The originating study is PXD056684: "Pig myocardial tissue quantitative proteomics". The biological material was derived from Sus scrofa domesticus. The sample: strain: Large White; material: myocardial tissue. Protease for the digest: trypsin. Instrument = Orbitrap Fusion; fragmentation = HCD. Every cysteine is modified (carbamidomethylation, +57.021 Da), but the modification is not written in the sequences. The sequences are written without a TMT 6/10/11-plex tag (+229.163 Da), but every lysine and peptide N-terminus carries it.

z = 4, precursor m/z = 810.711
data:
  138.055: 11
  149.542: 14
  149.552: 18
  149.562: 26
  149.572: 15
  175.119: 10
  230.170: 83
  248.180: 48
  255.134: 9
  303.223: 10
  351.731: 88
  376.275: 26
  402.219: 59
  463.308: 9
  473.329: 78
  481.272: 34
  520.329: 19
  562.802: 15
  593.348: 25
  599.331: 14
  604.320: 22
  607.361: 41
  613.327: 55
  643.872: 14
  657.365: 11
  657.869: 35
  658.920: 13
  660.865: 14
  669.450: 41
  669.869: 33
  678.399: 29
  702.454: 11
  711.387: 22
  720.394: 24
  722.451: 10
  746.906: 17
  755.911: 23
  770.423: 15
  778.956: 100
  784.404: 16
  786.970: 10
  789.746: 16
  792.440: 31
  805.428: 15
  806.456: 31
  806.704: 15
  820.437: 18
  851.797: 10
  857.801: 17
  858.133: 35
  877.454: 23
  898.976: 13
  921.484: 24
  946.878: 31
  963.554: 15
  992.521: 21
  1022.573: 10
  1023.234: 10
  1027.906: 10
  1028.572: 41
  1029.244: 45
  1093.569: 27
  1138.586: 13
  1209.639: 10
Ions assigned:
376.275,y1+ +K
473.329,y2+ +P
669.450,y4+ +PV
722.451,y10++
786.970,y11++ +E
963.554,y14++ +PQQ
946.878,y20+++
402.219,b2+ +GD
593.348,b7++
657.869,b8++ +E
770.423,b10++ +PQ
898.976,b12++ +QE
857.801,b18+++
806.456,parent-NH3++++
230.170,intact tag
806.704,parent-NH3++++ isotope
858.133,b18+++ isotope
Suggested sequence: GDPTKVEEPQQESTASAKPVPK
Estimated confidence: 90%
Alternatives: none
Modified residues: only the fixed ones; Calculated mass: 3238.8220 Da; Share of listed intensity explained: 33%; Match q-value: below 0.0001; Neutral mass: 3238.815 Da; Order not shown by the fragments: G1-D2, P3-E7, P9-Q10, S13-K18, P19-V20